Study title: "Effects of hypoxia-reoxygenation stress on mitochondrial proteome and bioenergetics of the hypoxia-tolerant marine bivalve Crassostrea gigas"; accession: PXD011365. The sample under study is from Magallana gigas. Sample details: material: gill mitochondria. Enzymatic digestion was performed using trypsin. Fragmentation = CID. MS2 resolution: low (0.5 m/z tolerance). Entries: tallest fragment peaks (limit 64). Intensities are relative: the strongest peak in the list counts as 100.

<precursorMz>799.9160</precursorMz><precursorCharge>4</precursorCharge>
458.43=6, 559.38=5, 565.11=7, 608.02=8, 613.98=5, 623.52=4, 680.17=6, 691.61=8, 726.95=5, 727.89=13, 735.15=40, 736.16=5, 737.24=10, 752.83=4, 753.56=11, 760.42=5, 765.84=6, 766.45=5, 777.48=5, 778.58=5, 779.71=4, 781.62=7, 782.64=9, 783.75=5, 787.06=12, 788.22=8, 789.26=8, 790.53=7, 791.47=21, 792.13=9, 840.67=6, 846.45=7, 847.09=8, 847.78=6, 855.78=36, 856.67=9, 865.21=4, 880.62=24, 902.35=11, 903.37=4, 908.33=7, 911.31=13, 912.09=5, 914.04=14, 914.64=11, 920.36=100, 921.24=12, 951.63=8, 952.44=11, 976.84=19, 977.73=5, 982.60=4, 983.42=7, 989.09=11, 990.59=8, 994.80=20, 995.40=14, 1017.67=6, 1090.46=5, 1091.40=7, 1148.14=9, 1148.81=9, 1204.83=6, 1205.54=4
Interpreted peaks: no ion series assigned
Assignment: not identified
Neutral mass: 3195.635 Da